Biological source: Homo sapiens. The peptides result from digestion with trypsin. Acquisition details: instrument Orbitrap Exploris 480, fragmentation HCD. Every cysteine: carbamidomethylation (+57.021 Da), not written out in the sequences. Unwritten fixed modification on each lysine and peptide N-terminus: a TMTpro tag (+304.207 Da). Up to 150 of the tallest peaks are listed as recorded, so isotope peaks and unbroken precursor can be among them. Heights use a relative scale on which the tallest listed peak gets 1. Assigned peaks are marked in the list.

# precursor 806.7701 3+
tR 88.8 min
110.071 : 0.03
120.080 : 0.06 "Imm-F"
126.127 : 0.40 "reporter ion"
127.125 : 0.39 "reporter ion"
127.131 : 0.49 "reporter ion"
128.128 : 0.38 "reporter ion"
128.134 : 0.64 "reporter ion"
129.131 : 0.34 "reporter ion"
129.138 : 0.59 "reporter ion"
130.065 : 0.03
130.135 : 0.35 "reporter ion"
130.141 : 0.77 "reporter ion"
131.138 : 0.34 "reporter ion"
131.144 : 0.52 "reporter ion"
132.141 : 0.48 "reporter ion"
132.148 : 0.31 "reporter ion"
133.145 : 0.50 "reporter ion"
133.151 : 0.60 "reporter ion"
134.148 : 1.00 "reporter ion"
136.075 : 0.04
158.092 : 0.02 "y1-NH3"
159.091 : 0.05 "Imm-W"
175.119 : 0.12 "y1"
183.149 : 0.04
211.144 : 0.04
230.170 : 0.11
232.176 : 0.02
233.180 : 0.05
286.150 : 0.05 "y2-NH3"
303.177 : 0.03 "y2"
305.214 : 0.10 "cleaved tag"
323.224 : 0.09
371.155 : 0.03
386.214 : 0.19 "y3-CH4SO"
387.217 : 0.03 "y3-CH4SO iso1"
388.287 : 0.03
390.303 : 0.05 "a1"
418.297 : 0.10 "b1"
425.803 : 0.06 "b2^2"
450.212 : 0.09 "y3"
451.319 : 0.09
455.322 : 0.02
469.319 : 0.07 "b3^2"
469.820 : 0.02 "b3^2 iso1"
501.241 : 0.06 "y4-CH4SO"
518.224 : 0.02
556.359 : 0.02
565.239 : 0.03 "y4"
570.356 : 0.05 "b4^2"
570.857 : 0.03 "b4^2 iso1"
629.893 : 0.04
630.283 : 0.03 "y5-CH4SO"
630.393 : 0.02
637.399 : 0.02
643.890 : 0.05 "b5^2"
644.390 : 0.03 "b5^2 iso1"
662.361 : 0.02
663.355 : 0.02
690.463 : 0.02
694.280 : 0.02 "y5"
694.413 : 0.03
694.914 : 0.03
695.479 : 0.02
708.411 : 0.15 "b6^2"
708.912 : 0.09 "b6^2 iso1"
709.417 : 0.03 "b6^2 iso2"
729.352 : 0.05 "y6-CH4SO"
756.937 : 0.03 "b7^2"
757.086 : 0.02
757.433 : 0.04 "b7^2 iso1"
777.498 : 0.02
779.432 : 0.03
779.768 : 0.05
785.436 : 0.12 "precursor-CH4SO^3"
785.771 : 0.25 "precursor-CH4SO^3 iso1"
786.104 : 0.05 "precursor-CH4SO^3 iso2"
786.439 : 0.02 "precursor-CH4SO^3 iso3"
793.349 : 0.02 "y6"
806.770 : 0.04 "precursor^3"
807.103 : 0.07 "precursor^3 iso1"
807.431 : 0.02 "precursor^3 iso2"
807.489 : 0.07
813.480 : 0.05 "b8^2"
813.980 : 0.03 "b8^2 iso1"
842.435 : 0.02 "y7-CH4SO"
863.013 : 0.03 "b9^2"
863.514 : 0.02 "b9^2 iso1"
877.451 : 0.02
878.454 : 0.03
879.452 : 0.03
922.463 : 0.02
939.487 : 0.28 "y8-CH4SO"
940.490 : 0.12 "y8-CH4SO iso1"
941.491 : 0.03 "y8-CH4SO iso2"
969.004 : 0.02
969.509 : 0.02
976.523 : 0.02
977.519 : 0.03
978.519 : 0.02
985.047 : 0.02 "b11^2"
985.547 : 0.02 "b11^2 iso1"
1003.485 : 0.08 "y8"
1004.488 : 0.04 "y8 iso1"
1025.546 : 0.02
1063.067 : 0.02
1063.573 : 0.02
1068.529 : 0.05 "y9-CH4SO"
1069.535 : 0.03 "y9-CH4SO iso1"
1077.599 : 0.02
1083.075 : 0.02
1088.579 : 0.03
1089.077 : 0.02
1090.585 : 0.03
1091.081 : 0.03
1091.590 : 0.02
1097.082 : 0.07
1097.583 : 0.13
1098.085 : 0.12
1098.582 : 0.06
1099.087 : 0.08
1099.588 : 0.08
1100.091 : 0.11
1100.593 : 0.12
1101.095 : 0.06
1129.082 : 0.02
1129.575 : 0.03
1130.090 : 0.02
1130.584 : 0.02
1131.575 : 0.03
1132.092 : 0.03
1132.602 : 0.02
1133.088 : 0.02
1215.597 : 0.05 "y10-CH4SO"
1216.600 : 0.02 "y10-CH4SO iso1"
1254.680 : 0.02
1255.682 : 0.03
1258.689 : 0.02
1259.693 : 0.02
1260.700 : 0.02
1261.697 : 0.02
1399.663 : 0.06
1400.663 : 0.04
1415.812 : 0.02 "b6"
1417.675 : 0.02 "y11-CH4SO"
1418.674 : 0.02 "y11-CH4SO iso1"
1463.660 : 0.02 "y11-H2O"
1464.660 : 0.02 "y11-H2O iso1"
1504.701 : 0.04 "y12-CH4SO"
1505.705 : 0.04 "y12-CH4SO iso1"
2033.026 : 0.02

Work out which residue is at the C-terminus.
R (arginine).

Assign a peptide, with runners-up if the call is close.
#1 LKSW(ox)FEPLVEDM(ox)QR [0.90]